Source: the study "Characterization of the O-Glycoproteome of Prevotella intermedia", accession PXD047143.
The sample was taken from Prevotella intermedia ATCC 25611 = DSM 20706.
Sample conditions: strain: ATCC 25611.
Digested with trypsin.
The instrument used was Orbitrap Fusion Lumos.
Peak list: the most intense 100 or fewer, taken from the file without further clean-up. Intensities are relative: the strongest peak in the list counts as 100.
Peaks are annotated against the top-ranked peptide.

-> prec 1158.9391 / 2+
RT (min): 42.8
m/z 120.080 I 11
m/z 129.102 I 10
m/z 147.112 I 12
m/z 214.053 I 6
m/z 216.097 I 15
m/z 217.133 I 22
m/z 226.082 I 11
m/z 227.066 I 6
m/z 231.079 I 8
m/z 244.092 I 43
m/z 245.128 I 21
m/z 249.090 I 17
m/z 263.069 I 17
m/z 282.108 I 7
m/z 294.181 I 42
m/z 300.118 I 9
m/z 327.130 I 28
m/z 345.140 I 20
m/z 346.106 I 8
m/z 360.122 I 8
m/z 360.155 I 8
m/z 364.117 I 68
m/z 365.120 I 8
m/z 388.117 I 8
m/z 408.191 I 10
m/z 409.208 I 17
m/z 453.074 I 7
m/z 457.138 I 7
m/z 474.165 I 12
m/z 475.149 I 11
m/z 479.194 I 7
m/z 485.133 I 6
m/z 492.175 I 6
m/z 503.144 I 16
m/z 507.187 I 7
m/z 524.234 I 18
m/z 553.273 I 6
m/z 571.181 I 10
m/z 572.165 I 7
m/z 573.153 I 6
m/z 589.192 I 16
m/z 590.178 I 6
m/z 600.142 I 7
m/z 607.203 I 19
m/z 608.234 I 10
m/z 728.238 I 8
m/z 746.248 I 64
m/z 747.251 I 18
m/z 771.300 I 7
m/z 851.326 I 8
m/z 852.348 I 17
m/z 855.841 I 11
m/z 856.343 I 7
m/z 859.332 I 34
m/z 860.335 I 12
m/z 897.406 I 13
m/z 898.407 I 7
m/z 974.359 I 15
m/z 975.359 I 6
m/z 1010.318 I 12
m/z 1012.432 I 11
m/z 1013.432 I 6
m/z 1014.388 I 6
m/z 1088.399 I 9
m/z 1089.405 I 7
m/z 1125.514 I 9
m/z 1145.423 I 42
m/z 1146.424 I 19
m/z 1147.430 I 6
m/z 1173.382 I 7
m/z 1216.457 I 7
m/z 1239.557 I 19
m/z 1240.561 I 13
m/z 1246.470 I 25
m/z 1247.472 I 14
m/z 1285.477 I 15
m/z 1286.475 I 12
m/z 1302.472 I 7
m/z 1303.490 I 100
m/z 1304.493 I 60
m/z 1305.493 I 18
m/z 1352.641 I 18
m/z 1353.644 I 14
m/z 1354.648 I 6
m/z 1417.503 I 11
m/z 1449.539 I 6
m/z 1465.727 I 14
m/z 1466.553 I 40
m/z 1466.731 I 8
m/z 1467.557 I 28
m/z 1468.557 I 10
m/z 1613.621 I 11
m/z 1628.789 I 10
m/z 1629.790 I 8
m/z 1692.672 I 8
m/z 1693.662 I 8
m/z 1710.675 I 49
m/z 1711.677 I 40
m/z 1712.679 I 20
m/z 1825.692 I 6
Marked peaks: 147.112 (y(1) +K); 294.181 (y(2) +F); 409.208 (y(3) +D); 524.234 (y(4) +D); 746.248 (y(5) +C(+119.00)); 859.332 (y(6) +I); 974.359 (y(7) +D); 1088.399 (y(8) +N); 1145.423 (y(9) +G); 1246.470 (y(10) +T); 1303.490 (y(11) +G); 1466.553 (y(12) +Y); 1613.621 (y(13) +F); 1710.675 (y(14) +P); 855.841 (y(14)++); 1825.692 (y(15) +D); 244.092 (b(2) +NE); 345.140 (b(3) +T); 492.175 (b(4) +M(+15.99)); 607.203 (b(5) +D); 851.326 (b(7) +PF); 1014.388 (b(8) +Y); 129.102 (y(1)-H2O); 728.238 (y(5)-H2O); 1285.477 (y(11)-H2O); 1449.539 (y(12)-NH3); 1692.672 (y(14)-H2O); 226.082 (b(2)-H2O); 227.066 (b(2)-NH3); 327.130 (b(3)-H2O); 474.165 (b(4)-H2O); 475.149 (b(4)-NH3); 589.192 (b(5)-H2O); 590.178 (b(5)-NH3); 216.097 (a(2)); 217.133 (internal PF-CO); 231.079 (internal TM(+15.99)-H2O); 245.128 (internal PF); 249.090 (internal TM(+15.99)); 263.069 (internal M(+15.99)D); 346.106 (internal TM(+15.99)D-H2O); 360.122 (internal M(+15.99)DP); 360.155 (internal DPF); 364.117 (internal TM(+15.99)D); 408.191 (internal PFY); 453.074 (internal C(+119.00)DD); 507.187 (internal M(+15.99)DPF); 600.142 (internal C(+119.00)DDF); 120.080 (imm F); 365.120 (internal TM(+15.99)D isotope); 747.251 (y(5) isotope); 856.343 (y(14)++ isotope); 860.335 (y(6) isotope); 975.359 (y(7) isotope); 1089.405 (y(8) isotope); 1146.424 (y(9) isotope); 1147.430 (y(9) 2nd isotope); 1247.472 (y(10) isotope); 1286.475 (y(11)-H2O isotope); 1304.493 (y(11) isotope); 1305.493 (y(11) 2nd isotope); 1467.557 (y(12) isotope); 1468.557 (y(12) 2nd isotope); 1693.662 (y(14)-H2O isotope); 1711.677 (y(14) isotope); 1712.679 (y(14) 2nd isotope)
Proposed peptide: NETM(+15.99)DPFYGTGNDIC(+119.00)DDFK (confidence 90%)
Calculated mass: 2315.8657 Da
Precursor mass error: -0.9 ppm
Matched intensity: 79%
Cleavages seen: 17 of 18
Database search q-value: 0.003